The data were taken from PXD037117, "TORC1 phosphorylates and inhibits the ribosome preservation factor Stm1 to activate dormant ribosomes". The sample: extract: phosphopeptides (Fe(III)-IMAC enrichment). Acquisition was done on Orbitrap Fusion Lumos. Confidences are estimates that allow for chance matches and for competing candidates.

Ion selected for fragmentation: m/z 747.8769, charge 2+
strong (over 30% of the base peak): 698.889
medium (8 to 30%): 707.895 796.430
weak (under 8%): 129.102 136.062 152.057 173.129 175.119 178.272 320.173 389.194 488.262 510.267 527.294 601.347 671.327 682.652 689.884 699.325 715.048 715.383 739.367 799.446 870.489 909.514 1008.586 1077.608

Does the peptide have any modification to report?
Reportable modification: yes; phosphorylation on S3.

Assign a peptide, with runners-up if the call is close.
RYS(+79.97)VIPTAPPSAR
Estimated confidence: 99%

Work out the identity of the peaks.
175.119 y1; 527.294 y5; 796.430 y8; 909.514 y9; 1008.586 y10; 320.173 b2; 699.325 b5; 510.267 y5-NH3; 1077.608 y11-H3PO4; 389.194 b3-H3PO4; 488.262 b4-H3PO4; 601.347 b5-H3PO4; 799.446 b7-H3PO4; 870.489 b8-H3PO4; 671.327 a5; 698.889 parent-H3PO4++; 739.367 parent-NH3++

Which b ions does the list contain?
b2 and b5.